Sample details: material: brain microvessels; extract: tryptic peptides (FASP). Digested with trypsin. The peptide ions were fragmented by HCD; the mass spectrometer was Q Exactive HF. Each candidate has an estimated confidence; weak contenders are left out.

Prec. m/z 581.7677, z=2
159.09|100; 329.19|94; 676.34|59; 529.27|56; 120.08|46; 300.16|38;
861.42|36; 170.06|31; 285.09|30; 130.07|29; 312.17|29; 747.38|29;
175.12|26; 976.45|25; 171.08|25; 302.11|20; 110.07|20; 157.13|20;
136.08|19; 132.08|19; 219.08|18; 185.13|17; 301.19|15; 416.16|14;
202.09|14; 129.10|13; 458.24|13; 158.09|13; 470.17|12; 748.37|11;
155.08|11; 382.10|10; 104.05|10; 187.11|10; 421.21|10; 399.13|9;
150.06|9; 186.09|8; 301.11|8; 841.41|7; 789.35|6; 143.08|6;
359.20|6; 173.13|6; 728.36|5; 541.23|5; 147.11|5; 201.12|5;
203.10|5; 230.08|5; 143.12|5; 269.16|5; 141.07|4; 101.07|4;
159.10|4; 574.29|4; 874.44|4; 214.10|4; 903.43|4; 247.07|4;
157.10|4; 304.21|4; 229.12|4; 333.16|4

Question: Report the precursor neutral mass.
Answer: Multiplying (m/z − 1.00728) by 2 gives a neutral mass of 1161.521 Da.

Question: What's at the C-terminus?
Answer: Residue: arginine (R).

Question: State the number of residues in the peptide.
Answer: Length: 10 residues.

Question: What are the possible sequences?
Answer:
* WDNAFAEPGR (prob. 99%)

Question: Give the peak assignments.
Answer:
| m/z | ion |
|---|---|
| 175.12 | y1 |
| 329.19 | y3 |
| 458.24 | y4 |
| 529.27 | y5 |
| 676.34 | y6 |
| 747.38 | y7 |
| 861.42 | y8 |
| 976.45 | y9 |
| 302.11 | b2 |
| 416.16 | b3 |
| 158.09 | y1-NH3 |
| 312.17 | y3-NH3 |
| 399.13 | b3-NH3 |
| 470.17 | b4-NH3 |
| 155.08 | internal-PG |
| 186.09 | internal-NA |
| 230.08 | internal-DN |
| 301.11 | internal-DNA |
| 333.16 | internal-NAF |
| 120.08 | imm(F) |
| 159.09 | imm(W) |

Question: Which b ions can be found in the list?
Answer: b2 and b3.